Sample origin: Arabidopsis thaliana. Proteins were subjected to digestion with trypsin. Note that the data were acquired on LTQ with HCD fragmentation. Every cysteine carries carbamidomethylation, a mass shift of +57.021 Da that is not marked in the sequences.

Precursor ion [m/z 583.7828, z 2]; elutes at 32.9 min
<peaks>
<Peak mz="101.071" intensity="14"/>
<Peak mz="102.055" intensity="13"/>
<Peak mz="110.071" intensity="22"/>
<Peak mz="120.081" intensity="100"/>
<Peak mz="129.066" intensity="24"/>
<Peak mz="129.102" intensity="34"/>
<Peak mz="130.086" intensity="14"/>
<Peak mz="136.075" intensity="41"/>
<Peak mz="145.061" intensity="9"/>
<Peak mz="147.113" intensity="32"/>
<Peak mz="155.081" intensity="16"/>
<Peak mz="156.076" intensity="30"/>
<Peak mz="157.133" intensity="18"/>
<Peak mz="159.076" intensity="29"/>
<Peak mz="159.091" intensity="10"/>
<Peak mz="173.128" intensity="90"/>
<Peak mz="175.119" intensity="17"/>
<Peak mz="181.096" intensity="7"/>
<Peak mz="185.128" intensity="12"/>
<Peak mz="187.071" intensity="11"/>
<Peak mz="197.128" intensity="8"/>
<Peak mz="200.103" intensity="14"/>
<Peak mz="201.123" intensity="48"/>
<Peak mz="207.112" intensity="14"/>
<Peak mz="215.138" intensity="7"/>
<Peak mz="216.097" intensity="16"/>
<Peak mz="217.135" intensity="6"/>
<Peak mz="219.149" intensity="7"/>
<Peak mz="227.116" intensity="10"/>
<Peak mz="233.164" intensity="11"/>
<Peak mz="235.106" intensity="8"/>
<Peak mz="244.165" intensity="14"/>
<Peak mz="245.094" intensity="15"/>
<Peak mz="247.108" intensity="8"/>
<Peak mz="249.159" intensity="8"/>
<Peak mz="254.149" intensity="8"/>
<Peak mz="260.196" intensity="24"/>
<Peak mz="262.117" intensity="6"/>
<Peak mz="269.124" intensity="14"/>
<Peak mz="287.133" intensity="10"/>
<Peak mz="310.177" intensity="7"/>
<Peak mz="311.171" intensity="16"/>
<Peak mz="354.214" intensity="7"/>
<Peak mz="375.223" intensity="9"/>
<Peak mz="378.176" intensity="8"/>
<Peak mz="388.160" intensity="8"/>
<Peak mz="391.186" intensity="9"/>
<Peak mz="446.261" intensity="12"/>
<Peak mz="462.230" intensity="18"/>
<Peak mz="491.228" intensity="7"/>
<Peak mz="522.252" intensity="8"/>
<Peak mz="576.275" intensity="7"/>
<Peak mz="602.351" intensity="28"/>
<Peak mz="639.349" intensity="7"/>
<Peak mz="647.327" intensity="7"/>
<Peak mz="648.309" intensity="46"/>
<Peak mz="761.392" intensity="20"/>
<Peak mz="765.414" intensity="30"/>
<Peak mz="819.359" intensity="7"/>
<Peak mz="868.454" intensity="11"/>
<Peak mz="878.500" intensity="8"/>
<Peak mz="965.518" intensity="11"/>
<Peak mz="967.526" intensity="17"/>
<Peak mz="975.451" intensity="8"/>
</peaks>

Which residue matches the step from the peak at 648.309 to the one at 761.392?
A gap of 113.083 fits leucine or isoleucine (L/I), residue mass 113.084.

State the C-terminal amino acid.
That is arginine (R).

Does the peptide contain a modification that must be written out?
Negative.

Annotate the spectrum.
120.081 Imm-F, 648.309 y5, 761.392 y6, 462.230 y4, 175.119 y1, 102.055 Imm-E, 159.091 Imm-W, 287.133 y2-NH3, 145.061 b2, 388.160 b5-H2O, 262.117 internal GGF

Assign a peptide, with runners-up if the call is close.
#1 GSGGFIWASER (prob. 99%)
Probable second peptide in the scan: AGASLYGVADLK, 2+, precursor 582.82. Ions: 129.066 b2, 147.113 y1, 200.103 b3, 260.196 y2, 375.223 y3, 446.261 y4, 602.351 y6, 765.414 y7, 878.500 y8